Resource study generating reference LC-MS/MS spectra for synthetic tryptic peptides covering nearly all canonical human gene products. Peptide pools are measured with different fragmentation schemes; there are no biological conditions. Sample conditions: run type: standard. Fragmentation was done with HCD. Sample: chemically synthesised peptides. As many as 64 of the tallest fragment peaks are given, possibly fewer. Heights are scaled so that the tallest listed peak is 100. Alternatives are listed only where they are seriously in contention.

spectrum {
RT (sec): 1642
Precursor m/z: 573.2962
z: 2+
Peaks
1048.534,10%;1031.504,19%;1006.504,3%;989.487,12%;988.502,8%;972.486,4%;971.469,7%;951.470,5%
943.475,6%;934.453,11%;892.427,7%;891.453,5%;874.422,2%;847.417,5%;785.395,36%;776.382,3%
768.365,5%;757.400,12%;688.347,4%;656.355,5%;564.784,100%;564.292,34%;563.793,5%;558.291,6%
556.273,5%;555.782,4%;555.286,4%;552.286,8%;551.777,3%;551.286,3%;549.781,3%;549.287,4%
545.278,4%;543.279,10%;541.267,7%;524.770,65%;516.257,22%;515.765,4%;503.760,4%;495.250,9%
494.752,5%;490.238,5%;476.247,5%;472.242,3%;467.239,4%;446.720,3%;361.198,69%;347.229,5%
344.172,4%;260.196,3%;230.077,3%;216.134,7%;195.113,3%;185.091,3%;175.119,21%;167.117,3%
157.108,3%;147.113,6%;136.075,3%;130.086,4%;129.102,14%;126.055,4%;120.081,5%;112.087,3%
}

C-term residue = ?
Arginine (R).

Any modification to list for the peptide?
No modification to report.

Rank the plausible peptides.
1. PPSAFREWR: very high, 98%

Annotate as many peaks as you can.
112.087 R-NH3 immonium | 120.081 F immonium | 157.108 y1-H2O+ | 167.117 a2+ | 175.119 y1+ | 185.091 int(PS) | 195.113 b2+ | 344.172 y2-NH3+ | 361.198 y2+ | 467.239 y7-H2O++ | 476.247 y7++ | 490.238 y3+ | 515.765 y8-H2O++ | 516.257 y8-NH3++ | 524.770 y8++ | 564.292 parent-H2O++ | 564.784 parent-NH3++ | 656.355 b6+ | 757.400 a7+ | 768.365 b7-NH3+ | 776.382 y5-NH3+ | 785.395 b7+ | 847.417 y6-NH3+ | 934.453 y7-NH3+ | 943.475 a8+ | 971.469 b8+ | 1031.504 y8-NH3+ | 1048.534 y8+

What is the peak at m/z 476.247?
The ion at m/z 476.247 is y7++, corresponding to the last 7 residues (SAFREWR), charge 2+.

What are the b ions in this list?
b2, b6, b7 and b8.

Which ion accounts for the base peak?
The peak at m/z 564.784 is assigned to parent-NH3++, which represents the whole peptide after loss of ammonia.

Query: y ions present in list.
y1, y2, y3, y7 and y8.